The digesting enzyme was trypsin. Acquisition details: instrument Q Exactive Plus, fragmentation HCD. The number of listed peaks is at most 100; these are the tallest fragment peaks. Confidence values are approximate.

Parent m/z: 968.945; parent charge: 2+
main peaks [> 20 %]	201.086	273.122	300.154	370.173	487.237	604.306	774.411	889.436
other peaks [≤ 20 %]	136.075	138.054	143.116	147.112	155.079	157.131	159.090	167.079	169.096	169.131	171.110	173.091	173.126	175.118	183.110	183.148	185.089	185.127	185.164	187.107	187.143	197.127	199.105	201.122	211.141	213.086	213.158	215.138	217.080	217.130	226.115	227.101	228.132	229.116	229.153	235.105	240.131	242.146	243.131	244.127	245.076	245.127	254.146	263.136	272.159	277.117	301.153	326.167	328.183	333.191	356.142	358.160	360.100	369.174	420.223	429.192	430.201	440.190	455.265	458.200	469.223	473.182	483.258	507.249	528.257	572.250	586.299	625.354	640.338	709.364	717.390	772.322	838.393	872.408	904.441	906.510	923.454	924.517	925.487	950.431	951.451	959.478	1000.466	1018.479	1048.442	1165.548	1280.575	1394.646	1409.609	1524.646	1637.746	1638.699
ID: AEVLN(+0.98)EDFEN(+0.98)GIPSSWK (99%)
PTMs: deamidation on N5 and deamidation on N10
Chemical formula: C86H125N19O32
Explained intensity: 53%
Bonds covered: 15 of 16
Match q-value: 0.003
Identified fragments: 147.11 y1 +K; 333.19 y2 +W; 420.22 y3 +S; 507.25 y4 +S; 604.31 y5 +P; 717.39 y6 +I; 774.41 y7 +G; 889.44 y8 +N(+0.98); 1018.48 y9 +E; 1165.55 y10 +F; 1280.58 y11 +D; 1409.61 y12 +E; 1524.65 y13 +N(+0.98); 201.09 b2 +AE; 300.15 b3 +V; 1048.44 b9; 586.30 y5-H2O; 872.41 y8-NH3; 1000.47 y9-H2O; 173.09 a2; 272.16 a3; 143.12 int. GI-CO; 167.08 int. PS-H2O; 171.11 int. GI; 183.15 int. IP-CO; 185.09 int. PS; 185.16 int. VL-CO; 201.12 int. EV-CO; 211.14 int. IP; 213.16 int. VL; 217.08 int. N(+0.98)E-CO; 229.12 int. EV; 245.08 int. N(+0.98)E; 277.12 int. FE; 328.18 int. VLN(+0.98); 358.16 int. LN(+0.98)E; 360.10 int. N(+0.98)ED; 458.20 int. PSSW; 473.18 int. LN(+0.98)ED; 159.09 imm(W)